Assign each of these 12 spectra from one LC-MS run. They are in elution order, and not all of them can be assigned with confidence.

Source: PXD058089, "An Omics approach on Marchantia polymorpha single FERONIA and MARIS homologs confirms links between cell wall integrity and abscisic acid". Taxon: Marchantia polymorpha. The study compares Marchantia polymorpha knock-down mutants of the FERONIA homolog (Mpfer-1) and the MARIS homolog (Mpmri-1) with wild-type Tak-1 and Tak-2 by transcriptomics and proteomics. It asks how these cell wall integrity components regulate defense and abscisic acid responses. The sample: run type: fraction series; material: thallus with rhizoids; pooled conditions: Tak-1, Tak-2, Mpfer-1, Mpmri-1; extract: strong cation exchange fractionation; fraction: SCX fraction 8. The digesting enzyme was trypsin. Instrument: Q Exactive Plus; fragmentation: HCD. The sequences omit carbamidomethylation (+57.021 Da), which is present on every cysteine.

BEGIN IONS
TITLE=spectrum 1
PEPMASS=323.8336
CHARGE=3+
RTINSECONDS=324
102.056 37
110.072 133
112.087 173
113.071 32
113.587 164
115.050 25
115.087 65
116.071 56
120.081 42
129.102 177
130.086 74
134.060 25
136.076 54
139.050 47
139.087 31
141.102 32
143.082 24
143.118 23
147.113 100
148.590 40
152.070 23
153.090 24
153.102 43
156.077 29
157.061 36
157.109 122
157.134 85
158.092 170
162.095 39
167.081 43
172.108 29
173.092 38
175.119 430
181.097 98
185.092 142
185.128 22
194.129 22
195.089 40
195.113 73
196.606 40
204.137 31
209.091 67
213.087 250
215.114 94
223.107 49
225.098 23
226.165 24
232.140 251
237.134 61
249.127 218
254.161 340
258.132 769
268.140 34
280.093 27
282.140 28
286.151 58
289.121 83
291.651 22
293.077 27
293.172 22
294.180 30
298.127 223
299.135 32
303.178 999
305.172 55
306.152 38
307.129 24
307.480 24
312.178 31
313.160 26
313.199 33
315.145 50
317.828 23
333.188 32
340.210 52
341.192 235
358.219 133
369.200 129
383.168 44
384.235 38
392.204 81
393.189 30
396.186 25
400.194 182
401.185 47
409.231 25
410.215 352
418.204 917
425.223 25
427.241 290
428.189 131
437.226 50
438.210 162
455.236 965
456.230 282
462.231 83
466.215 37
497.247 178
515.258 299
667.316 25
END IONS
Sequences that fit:
1. RPSNPDAGR (very high)
Theoretical neutral mass: 968.4788 Da; Mass error: +0.2 ppm; Intensity explained: 65%; Residues the ladder does not order: R1-P2
What each peak is: 175.119 -> y1 | 232.140 -> y2 | 303.178 -> y3 | 418.204 -> y4 | 515.258 -> y5 | 258.132 -> y5(2+) | 254.161 -> b2 | 341.192 -> b3 | 455.236 -> b4 | 667.316 -> b6 | 157.109 -> y1-H2O | 158.092 -> y1-NH3 | 215.114 -> y2-NH3 | 286.151 -> y3-NH3 | 400.194 -> y4-H2O | 497.247 -> y5-H2O | 249.127 -> y5-H2O(2+) | 306.152 -> y6-H2O(2+) | 237.134 -> b2-NH3 | 162.095 -> b3-H2O(2+) | 437.226 -> b4-H2O | 438.210 -> b4-NH3 | 226.165 -> a2 | 313.199 -> a3 | 427.241 -> a4 | 317.828 -> p-H2O(3+) | 167.081 -> int(PS-H2O) | 185.092 -> int(PS) | 213.087 -> int(PD) | 299.135 -> int(PSN) | 396.186 -> int(PSNP) | 112.087 -> Imm-R-NH3

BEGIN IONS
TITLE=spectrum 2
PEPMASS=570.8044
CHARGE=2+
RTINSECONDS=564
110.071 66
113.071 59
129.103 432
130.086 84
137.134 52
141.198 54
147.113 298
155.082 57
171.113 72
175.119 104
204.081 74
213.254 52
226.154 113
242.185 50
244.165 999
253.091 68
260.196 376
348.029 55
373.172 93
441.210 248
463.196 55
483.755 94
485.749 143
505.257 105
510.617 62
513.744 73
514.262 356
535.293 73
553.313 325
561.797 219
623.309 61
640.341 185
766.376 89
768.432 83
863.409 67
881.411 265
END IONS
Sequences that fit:
1. LGSDKGAHDLK (very high)
Theoretical neutral mass: 1139.5935 Da; Mass error: +0.7 ppm; Intensity explained: 59%; Source protein: non-specific serine/threonine protein kinase (AXG93_2587s1380, A0A176WSA1); Taxon: Marchantia polymorpha; Residues the ladder does not order: S3-D4, G6-H8
What each peak is: 147.113 -> y1 | 260.196 -> y2 | 640.341 -> y6 | 768.432 -> y7 | 485.749 -> y9(2+) | 514.262 -> y10(2+) | 171.113 -> b2 | 373.172 -> b4 | 766.376 -> b8 | 881.411 -> b9 | 441.210 -> b9(2+) | 129.103 -> y1-H2O | 130.086 -> y1-NH3 | 242.185 -> y2-H2O | 623.309 -> y6-NH3 | 505.257 -> y10-H2O(2+) | 863.409 -> b9-H2O | 561.797 -> p-H2O(2+) | 253.091 -> int(HD) | 110.071 -> Imm-H

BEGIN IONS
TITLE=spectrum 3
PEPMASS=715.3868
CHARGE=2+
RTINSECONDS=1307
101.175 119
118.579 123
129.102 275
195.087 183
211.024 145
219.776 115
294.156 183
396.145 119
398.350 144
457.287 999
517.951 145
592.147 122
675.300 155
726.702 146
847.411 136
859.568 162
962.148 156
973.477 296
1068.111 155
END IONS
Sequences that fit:
1. IGTLDKTEDPGRK (low)
What each peak is: 457.287 -> y4 | 973.477 -> b9 | 129.102 -> y1-H2O

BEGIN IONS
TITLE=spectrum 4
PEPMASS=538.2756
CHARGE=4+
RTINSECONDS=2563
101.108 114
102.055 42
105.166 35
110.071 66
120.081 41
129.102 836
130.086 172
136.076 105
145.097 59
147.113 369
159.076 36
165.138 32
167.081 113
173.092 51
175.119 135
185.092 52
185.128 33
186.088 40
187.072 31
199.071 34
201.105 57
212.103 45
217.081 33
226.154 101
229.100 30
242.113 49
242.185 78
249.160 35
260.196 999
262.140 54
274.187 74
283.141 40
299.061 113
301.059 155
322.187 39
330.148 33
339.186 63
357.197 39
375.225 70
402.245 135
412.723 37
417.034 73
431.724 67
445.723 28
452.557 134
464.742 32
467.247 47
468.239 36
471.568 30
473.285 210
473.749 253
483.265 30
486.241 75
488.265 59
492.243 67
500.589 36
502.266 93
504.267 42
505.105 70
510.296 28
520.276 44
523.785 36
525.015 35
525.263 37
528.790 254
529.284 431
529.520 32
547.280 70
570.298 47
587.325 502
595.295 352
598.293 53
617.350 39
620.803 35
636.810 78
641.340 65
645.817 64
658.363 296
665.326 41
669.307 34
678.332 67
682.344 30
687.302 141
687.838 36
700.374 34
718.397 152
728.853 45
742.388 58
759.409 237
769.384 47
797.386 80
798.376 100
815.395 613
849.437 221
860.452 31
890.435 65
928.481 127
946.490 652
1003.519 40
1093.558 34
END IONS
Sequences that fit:
1. DGKKPNSYIADTTTANAQVR (very high)
Theoretical neutral mass: 2149.0764 Da; Mass error: -1.4 ppm; Intensity explained: 24%; Source protein: magnesium chelatase (AXG93_2210s1010, A0A176VWT1); Taxon: Marchantia polymorpha; Residues the ladder does not order: D1-Y8, A10-D11
What each peak is: 175.119 -> y1 | 274.187 -> y2 | 402.245 -> y3 | 473.285 -> y4 | 587.325 -> y5 | 658.363 -> y6 | 759.409 -> y7 | 860.452 -> y8 | 890.435 -> b8 | 445.723 -> b8(2+) | 1003.519 -> b9 | 502.266 -> b9(2+) | 595.295 -> b11(2+) | 645.817 -> b12(2+) | 570.298 -> y5-NH3 | 641.340 -> y6-NH3 | 742.388 -> y7-NH3 | 283.141 -> b3-H2O | 636.810 -> b12-H2O(2+) | 101.108 -> Imm-K | 136.076 -> Imm-Y

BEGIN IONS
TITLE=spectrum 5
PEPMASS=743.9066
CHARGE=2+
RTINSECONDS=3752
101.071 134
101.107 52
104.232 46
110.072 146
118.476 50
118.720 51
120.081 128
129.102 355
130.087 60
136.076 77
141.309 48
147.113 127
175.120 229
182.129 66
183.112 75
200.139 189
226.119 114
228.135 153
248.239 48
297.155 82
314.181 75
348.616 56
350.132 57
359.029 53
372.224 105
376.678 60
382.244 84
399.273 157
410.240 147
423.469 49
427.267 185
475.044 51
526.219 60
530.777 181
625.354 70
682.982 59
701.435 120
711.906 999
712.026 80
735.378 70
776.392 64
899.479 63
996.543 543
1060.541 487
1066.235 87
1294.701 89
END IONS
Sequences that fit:
1. KANLPM[Oxidation]DVATAIAR (high)
Theoretical neutral mass: 1485.7973 Da; Mass error: +0.9 ppm; Intensity explained: 59%; Source protein: Flavodoxin-like domain-containing protein (AXG93_4461s1430, A0A176WRJ6); Taxon: Marchantia polymorpha; Residues the ladder does not order: K1-A2, P5-D7, V8-A13
What each peak is: 175.120 -> y1 | 701.435 -> y7 | 1060.541 -> y10 | 530.777 -> y10(2+) | 200.139 -> b2 | 314.181 -> b3 | 427.267 -> b4 | 996.543 -> y10-CH4SO | 182.129 -> b2-H2O | 183.112 -> b2-NH3 | 297.155 -> b3-NH3 | 410.240 -> b4-NH3 | 1294.701 -> b13-H2O | 101.107 -> a1 | 399.273 -> a4 | 711.906 -> p-CH4SO(2+)

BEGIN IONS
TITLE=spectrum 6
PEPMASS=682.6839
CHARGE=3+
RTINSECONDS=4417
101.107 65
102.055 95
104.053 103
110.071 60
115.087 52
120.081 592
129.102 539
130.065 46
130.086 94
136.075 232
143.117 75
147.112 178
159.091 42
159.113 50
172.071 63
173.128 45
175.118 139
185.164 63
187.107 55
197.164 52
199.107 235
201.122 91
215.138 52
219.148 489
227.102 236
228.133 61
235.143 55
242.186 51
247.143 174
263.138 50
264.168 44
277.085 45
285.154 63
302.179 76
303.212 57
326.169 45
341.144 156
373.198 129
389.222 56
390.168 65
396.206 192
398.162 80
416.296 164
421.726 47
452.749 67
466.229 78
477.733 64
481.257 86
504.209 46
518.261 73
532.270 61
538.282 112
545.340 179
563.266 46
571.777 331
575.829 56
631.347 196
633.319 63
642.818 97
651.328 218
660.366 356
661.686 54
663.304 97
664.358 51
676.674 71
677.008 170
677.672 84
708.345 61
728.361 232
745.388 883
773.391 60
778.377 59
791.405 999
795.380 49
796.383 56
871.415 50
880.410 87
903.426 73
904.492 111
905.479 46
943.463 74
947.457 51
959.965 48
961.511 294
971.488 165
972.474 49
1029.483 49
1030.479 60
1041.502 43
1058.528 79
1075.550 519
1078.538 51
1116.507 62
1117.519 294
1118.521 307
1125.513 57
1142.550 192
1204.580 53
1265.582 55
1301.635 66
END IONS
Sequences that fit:
1. KIM[Oxidation]EINPENGIMDELRK (very high)
Theoretical neutral mass: 2045.0285 Da; Mass error: +0.6 ppm; Intensity explained: 64%; Residues the ladder does not order: K1-I2
What each peak is: 147.112 -> y1 | 303.212 -> y2 | 416.296 -> y3 | 545.340 -> y4 | 660.366 -> y5 | 791.405 -> y6 | 396.206 -> y6(2+) | 904.492 -> y7 | 452.749 -> y7(2+) | 961.511 -> y8 | 481.257 -> y8(2+) | 1075.550 -> y9 | 538.282 -> y9(2+) | 1301.635 -> y11 | 651.328 -> y11(2+) | 708.345 -> y12(2+) | 242.186 -> b2 | 389.222 -> b3 | 518.261 -> b4 | 631.347 -> b5 | 745.388 -> b6 | 373.198 -> b6(2+) | 421.726 -> b7(2+) | 971.488 -> b8 | 1142.550 -> b10 | 571.777 -> b10(2+) | 129.102 -> y1-H2O | 130.086 -> y1-NH3 | 264.168 -> y4-H2O(2+) | 773.391 -> y6-H2O | 1058.528 -> y9-NH3 | 642.818 -> y11-NH3(2+) | 728.361 -> b6-NH3 | 477.733 -> b8-NH3(2+) | 1125.513 -> b10-NH3 | 563.266 -> b10-NH3(2+) | 101.107 -> a1 | 676.674 -> p-H2O(3+) | 677.008 -> p-NH3(3+) | 172.071 -> int(NG) | 199.107 -> int(PE-CO) | 227.102 -> int(PE) | 228.133 -> int(IN) | 277.085 -> int(M[Oxidation]E) | 285.154 -> int(NGI) | 341.144 -> int(NPE) | 390.168 -> int(IM[Oxidation]E) | 504.209 -> int(M[Oxidation]EIN) | 102.055 -> Imm-E | 104.053 -> Imm-M

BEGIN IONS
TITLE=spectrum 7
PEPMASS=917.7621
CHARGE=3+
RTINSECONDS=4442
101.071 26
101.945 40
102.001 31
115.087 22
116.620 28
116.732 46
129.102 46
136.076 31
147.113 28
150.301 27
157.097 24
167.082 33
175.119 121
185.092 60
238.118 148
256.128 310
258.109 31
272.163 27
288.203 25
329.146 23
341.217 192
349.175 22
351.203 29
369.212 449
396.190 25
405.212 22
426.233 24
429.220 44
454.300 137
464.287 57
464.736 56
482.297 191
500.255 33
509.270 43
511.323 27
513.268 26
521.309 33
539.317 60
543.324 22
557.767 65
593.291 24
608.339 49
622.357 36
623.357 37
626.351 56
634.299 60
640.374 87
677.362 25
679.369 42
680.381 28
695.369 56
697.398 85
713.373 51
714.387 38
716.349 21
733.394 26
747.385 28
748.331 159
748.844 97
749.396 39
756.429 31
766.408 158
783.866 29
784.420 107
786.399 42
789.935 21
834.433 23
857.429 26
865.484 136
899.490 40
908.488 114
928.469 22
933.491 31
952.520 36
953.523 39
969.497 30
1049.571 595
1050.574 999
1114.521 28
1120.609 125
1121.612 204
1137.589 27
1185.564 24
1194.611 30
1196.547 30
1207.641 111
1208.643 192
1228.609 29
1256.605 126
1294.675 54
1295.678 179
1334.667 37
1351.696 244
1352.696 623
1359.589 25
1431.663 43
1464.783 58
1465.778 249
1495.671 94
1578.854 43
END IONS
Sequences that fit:
1. LRGEAMQAAADAAPSAM[Oxidation]CSVIGLDSDK (high)
Theoretical neutral mass: 2750.2674 Da; Mass error: -1.0 ppm; Intensity explained: 12%; Residues the ladder does not order: L1-Q7, P14-C18, S19-V20, G22-D24, S25-D26
What each peak is: 147.113 -> y1 | 349.175 -> y3 | 634.299 -> y6 | 747.385 -> y7 | 933.491 -> y9 | 1495.671 -> y14 | 748.331 -> y14(2+) | 783.866 -> y15(2+) | 786.399 -> b7 | 857.429 -> b8 | 429.220 -> b8(2+) | 928.469 -> b9 | 464.736 -> b9(2+) | 500.255 -> b10(2+) | 1114.521 -> b11 | 557.767 -> b11(2+) | 1185.564 -> b12 | 593.291 -> b12(2+) | 1256.605 -> b13 | 129.102 -> y1-H2O | 1228.609 -> a13 | 101.071 -> Imm-Q

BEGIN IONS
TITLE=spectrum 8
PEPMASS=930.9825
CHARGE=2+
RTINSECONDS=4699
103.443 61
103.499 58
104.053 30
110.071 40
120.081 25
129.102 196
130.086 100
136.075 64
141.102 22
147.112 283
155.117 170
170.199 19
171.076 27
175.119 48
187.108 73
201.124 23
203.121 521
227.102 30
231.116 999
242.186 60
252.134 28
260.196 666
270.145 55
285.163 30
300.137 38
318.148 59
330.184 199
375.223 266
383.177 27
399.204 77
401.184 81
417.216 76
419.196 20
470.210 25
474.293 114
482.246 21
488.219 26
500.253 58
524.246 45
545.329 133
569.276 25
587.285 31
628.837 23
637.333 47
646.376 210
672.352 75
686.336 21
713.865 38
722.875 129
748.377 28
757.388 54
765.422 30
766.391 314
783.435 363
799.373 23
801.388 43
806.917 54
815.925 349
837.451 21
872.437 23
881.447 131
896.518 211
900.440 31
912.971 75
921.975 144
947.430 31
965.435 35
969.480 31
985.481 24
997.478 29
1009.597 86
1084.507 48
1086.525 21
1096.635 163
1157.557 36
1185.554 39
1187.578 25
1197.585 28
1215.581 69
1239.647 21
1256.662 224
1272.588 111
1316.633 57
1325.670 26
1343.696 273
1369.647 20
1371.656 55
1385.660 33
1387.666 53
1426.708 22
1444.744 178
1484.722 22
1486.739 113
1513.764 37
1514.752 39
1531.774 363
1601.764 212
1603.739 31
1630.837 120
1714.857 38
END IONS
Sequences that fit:
1. VMVSTSCSLLHTAVDLK (very high)
Theoretical neutral mass: 1859.9485 Da; Mass error: +1.0 ppm; Intensity explained: 83%; Residues the ladder does not order: none
What each peak is: 147.112 -> y1 | 260.196 -> y2 | 375.223 -> y3 | 474.293 -> y4 | 545.329 -> y5 | 646.376 -> y6 | 783.435 -> y7 | 896.518 -> y8 | 1009.597 -> y9 | 1096.635 -> y10 | 1256.662 -> y11 | 628.837 -> y11(2+) | 1343.696 -> y12 | 672.352 -> y12(2+) | 1444.744 -> y13 | 722.875 -> y13(2+) | 1531.774 -> y14 | 766.391 -> y14(2+) | 1630.837 -> y15 | 815.925 -> y15(2+) | 881.447 -> y16(2+) | 231.116 -> b2 | 330.184 -> b3 | 417.216 -> b4 | 965.435 -> b9 | 1215.581 -> b11 | 1316.633 -> b12 | 1387.666 -> b13 | 1486.739 -> b14 | 1601.764 -> b15 | 801.388 -> b15(2+) | 1714.857 -> b16 | 129.102 -> y1-H2O | 130.086 -> y1-NH3 | 242.186 -> y2-H2O | 765.422 -> y7-H2O | 1239.647 -> y11-NH3 | 713.865 -> y13-H2O(2+) | 1513.764 -> y14-H2O | 1514.752 -> y14-NH3 | 757.388 -> y14-H2O(2+) | 806.917 -> y15-H2O(2+) | 872.437 -> y16-H2O(2+) | 399.204 -> b4-H2O | 500.253 -> b5-H2O | 587.285 -> b6-H2O | 947.430 -> b9-H2O | 1369.647 -> b13-H2O | 203.121 -> a2 | 921.975 -> p-H2O(2+) | 187.108 -> int(VS) | 201.124 -> int(SL) | 300.137 -> int(MVS-H2O) | 318.148 -> int(MVS) | 419.196 -> int(MVST) | 104.053 -> Imm-M | 110.071 -> Imm-H

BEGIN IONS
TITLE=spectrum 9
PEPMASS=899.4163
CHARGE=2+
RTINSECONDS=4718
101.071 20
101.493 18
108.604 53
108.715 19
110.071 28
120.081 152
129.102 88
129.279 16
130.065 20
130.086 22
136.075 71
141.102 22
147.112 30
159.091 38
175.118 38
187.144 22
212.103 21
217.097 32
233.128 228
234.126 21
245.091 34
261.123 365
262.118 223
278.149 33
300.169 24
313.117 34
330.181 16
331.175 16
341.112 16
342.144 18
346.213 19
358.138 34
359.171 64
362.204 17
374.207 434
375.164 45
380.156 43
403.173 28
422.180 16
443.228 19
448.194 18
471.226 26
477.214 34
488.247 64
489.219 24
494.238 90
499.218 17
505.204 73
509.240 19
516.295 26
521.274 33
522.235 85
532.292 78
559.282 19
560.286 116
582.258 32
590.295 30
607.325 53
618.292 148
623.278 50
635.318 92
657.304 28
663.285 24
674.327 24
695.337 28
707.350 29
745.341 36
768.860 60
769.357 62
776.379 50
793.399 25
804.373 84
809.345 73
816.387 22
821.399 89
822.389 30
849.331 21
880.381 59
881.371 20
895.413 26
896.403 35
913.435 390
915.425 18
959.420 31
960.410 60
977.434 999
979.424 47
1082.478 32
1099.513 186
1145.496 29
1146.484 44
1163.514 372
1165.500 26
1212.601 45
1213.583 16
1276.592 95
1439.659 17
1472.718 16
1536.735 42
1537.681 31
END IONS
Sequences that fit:
1. FNPYLWPAGENM[Oxidation]TNK (very high)
Theoretical neutral mass: 1796.8192 Da; Mass error: -0.6 ppm; Intensity explained: 81%; Residues the ladder does not order: F1-N2, G9-E10
What each peak is: 147.112 -> y1 | 362.204 -> y3 | 509.240 -> y4 | 623.278 -> y5 | 809.345 -> y7 | 880.381 -> y8 | 977.434 -> y9 | 489.219 -> y9(2+) | 1163.514 -> y10 | 582.258 -> y10(2+) | 1276.592 -> y11 | 1439.659 -> y12 | 768.860 -> y13(2+) | 262.118 -> b2 | 359.171 -> b3 | 522.235 -> b4 | 635.318 -> b5 | 821.399 -> b6 | 1537.681 -> b13 | 129.102 -> y1-H2O | 130.086 -> y1-NH3 | 559.282 -> y5-CH4SO | 745.341 -> y7-CH4SO | 816.387 -> y8-CH4SO | 913.435 -> y9-CH4SO | 959.420 -> y9-H2O | 960.410 -> y9-NH3 | 1099.513 -> y10-CH4SO | 1145.496 -> y10-H2O | 1146.484 -> y10-NH3 | 1212.601 -> y11-CH4SO | 1472.718 -> y13-CH4SO | 245.091 -> b2-NH3 | 342.144 -> b3-NH3 | 505.204 -> b4-NH3 | 618.292 -> b5-NH3 | 804.373 -> b6-NH3 | 234.126 -> a2 | 331.175 -> a3 | 494.238 -> a4 | 607.325 -> a5 | 793.399 -> a6 | 212.103 -> int(NP) | 233.128 -> int(PY-CO) | 261.123 -> int(PY) | 300.169 -> int(LW) | 374.207 -> int(PYL) | 375.164 -> int(NPY) | 488.247 -> int(NPYL) | 560.286 -> int(PYLW) | 120.081 -> Imm-F | 136.075 -> Imm-Y | 159.091 -> Imm-W | 769.357 -> y13(2+)+i

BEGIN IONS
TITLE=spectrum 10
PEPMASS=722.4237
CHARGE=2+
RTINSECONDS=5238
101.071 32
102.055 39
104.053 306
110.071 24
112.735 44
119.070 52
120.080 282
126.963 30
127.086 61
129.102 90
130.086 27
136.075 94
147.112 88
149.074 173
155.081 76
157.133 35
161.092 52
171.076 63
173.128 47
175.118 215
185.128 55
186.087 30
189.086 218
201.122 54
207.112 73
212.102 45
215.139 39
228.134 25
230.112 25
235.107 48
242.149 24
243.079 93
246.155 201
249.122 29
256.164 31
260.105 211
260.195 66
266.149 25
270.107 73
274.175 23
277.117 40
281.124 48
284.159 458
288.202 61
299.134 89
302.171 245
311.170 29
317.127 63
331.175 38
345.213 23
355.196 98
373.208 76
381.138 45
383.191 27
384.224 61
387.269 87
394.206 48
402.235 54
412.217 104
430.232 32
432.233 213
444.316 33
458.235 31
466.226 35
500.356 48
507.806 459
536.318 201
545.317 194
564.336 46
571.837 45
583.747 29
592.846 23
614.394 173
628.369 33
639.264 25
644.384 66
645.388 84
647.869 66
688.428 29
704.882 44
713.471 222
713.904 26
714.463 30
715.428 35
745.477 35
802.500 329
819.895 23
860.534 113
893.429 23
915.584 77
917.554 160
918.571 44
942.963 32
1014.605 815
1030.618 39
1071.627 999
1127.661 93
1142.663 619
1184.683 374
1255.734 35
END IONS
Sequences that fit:
1. TSIAGPGFVNIVLR (high)
Theoretical neutral mass: 1442.8245 Da; Mass error: +5.7 ppm; Intensity explained: 59%; Source protein: arginine--tRNA ligase (AXG93_3459s1170, A0A176W4C6); Taxon: Marchantia polymorpha; Residues the ladder does not order: T1-S2
What each peak is: 175.118 -> y1 | 288.202 -> y2 | 387.269 -> y3 | 500.356 -> y4 | 614.394 -> y5 | 713.471 -> y6 | 860.534 -> y7 | 917.554 -> y8 | 1014.605 -> y9 | 507.806 -> y9(2+) | 1071.627 -> y10 | 536.318 -> y10(2+) | 1142.663 -> y11 | 571.837 -> y11(2+) | 1255.734 -> y12 | 628.369 -> y12(2+) | 189.086 -> b2 | 302.171 -> b3 | 373.208 -> b4 | 430.232 -> b5 | 171.076 -> b2-H2O | 284.159 -> b3-H2O | 355.196 -> b4-H2O | 412.217 -> b5-H2O | 161.092 -> a2 | 274.175 -> a3 | 345.213 -> a4 | 402.235 -> a5 | 713.904 -> p-NH3(2+) | 127.086 -> int(GP-CO) | 155.081 -> int(GP) | 157.133 -> int(IA-CO) | 173.128 -> int(SI-CO) | 185.128 -> int(IA) | 201.122 -> int(SI) | 212.102 -> int(GPG) | 228.134 -> int(NI) | 242.149 -> int(IAG) | 120.080 -> Imm-F

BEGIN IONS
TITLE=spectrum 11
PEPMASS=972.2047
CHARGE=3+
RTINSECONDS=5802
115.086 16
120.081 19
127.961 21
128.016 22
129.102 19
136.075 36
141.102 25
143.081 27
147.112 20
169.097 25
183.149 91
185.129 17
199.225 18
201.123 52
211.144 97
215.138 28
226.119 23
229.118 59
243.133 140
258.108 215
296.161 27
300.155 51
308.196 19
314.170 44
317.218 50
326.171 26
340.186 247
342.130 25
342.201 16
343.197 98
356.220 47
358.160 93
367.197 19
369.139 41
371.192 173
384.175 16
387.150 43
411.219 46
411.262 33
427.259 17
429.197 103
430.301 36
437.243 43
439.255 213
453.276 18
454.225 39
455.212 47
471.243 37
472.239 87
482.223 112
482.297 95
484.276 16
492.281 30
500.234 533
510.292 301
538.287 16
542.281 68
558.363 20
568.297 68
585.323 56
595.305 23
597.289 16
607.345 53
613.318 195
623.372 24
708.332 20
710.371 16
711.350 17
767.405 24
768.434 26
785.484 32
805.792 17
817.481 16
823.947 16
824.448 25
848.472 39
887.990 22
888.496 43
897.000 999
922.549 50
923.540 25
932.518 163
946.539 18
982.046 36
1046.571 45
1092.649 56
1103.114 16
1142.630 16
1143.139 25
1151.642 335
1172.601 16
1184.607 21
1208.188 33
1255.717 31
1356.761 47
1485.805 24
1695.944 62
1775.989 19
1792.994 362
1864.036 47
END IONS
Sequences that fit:
1. AADLEIPLEVAPPLETYGLHNLQLGLK (very high)
Theoretical neutral mass: 2913.5852 Da; Mass error: +2.4 ppm; Intensity explained: 83%; Source protein: Folylpolyglutamate synthase (Mp_5g23700, A0AAF6BLK3); Taxon: Marchantia polymorpha; Residues the ladder does not order: P13-L14, G18-L19, N21-L22, G25-L26
What each peak is: 147.112 -> y1 | 317.218 -> y3 | 430.301 -> y4 | 558.363 -> y5 | 785.484 -> y7 | 922.549 -> y8 | 1092.649 -> y10 | 1255.717 -> y11 | 1356.761 -> y12 | 1485.805 -> y13 | 1695.944 -> y15 | 848.472 -> y15(2+) | 1792.994 -> y16 | 897.000 -> y16(2+) | 1864.036 -> y17 | 932.518 -> y17(2+) | 982.046 -> y18(2+) | 1046.571 -> y19(2+) | 1103.114 -> y20(2+) | 1151.642 -> y21(2+) | 1208.188 -> y22(2+) | 143.081 -> b2 | 258.108 -> b3 | 371.192 -> b4 | 500.234 -> b5 | 613.318 -> b6 | 710.371 -> b7 | 129.102 -> y1-H2O | 887.990 -> y16-H2O(2+) | 1142.630 -> y21-H2O(2+) | 1143.139 -> y21-NH3(2+) | 482.223 -> b5-H2O | 595.305 -> b6-H2O | 115.086 -> a2 | 343.197 -> a4 | 472.239 -> a5 | 585.323 -> a6 | 141.102 -> int(AP-CO) | 169.097 -> int(AP) | 183.149 -> int(IP-CO) | 201.123 -> int(DL-CO) | 211.144 -> int(IP) | 215.138 -> int(LE-CO) | 229.118 -> int(DL) | 243.133 -> int(LE) | 300.155 -> int(ADL) | 308.196 -> int(PPL) | 340.186 -> int(EIP) | 342.201 -> int(LEV) | 356.220 -> int(LEI) | 358.160 -> int(DLE) | 429.197 -> int(ADLE) | 439.255 -> int(PLEV) | 471.243 -> int(DLEI) | 510.292 -> int(PLEVA) | 538.287 -> int(PPLET) | 607.345 -> int(PLEVAP) | 136.075 -> Imm-Y | 888.496 -> y16-H2O(2+)+i

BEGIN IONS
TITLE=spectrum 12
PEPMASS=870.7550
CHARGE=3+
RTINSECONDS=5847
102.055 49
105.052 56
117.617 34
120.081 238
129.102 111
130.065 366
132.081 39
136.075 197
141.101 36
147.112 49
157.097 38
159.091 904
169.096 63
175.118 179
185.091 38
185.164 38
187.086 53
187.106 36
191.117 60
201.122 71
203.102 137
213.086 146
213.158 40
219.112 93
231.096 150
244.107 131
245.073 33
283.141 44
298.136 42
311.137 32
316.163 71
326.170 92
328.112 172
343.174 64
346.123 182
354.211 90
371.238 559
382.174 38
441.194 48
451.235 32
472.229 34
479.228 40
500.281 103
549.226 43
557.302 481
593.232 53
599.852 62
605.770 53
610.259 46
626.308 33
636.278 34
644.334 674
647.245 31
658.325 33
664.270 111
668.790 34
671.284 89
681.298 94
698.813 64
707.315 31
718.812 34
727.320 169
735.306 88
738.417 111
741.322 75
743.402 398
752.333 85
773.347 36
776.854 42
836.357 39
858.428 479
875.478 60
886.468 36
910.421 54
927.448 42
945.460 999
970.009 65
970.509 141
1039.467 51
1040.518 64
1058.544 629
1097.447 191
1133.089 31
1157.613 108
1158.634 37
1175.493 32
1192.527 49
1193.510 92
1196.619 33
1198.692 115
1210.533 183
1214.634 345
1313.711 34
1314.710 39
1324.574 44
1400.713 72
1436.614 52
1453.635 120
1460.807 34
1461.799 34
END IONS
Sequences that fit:
1. FAYNNAATEDLWGVLSDVSGEPVR (very high)
Theoretical neutral mass: 2609.2398 Da; Mass error: +1.3 ppm; Intensity explained: 77%; Source protein: Aminopeptidase (AXG93_1193s1200, A0A176WNE6); Taxon: Marchantia polymorpha; Residues the ladder does not order: F1-A2, T8-D10, P22-V23
What each peak is: 175.118 -> y1 | 371.238 -> y3 | 500.281 -> y4 | 557.302 -> y5 | 644.334 -> y6 | 743.402 -> y7 | 858.428 -> y8 | 945.460 -> y9 | 1058.544 -> y10 | 1157.613 -> y11 | 1214.634 -> y12 | 1400.713 -> y13 | 219.112 -> b2 | 382.174 -> b3 | 610.259 -> b5 | 681.298 -> b6 | 752.333 -> b7 | 1097.447 -> b10 | 1210.533 -> b11 | 1453.635 -> b13 | 354.211 -> y3-NH3 | 927.448 -> y9-H2O | 1196.619 -> y12-H2O | 593.232 -> b5-NH3 | 664.270 -> b6-NH3 | 735.306 -> b7-NH3 | 836.357 -> b8-NH3 | 1192.527 -> b11-H2O | 1193.510 -> b11-NH3 | 1436.614 -> b13-NH3 | 191.117 -> a2 | 129.102 -> int(GV-CO) | 157.097 -> int(GV) | 169.096 -> int(VS-H2O) | 185.164 -> int(VL-CO) | 187.106 -> int(VS) | 201.122 -> int(LS) | 203.102 -> int(TE-CO) | 213.086 -> int(TE-H2O) | 213.158 -> int(VL) | 231.096 -> int(TE) | 244.107 -> int(WG) | 245.073 -> int(ED) | 326.170 -> int(EPV) | 328.112 -> int(TED-H2O) | 343.174 -> int(WGV) | 346.123 -> int(TED) | 102.055 -> Imm-E | 120.081 -> Imm-F | 136.075 -> Imm-Y | 159.091 -> Imm-W